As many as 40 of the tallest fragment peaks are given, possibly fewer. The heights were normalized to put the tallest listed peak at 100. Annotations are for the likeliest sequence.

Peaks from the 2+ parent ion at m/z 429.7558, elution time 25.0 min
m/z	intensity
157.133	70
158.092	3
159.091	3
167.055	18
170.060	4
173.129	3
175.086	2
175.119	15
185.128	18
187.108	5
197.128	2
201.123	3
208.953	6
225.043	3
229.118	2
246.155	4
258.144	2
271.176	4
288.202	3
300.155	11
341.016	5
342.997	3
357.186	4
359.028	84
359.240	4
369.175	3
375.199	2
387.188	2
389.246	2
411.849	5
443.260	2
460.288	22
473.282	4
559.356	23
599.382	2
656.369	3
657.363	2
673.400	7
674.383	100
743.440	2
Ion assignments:
175.119 y1 +R
288.202 y2 +L
359.240 y3 +A
460.288 y4 +T
559.356 y5 +V
674.383 y6 +D
185.128 b2 +AI
300.155 b3 +D
158.092 y1-NH3
271.176 y2-NH3
443.260 y4-NH3
656.369 y6-H2O
157.133 a2
173.129 internal VT-CO
201.123 internal VT
229.118 internal ID
387.188 internal DVTA
Peptide: AIDVTALR - 0.99
Modifications: none
Formula: C37H67N11O12
Theoretical neutral mass: 857.4971 Da
Precursor error: -0.0 ppm
Bonds covered: 6 of 7
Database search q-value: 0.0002
Precursor neutral mass: 857.497 Da

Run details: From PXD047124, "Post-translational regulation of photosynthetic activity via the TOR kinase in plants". The sample was sourced from Nicotiana benthamiana. Sample details: material: leaf; treatment: biotin labelling; time: 30 min; extract: streptavidin enrichment of biotinylated proteins. Proteins were proteolysed with trypsin. These are HCD spectra acquired on Q Exactive.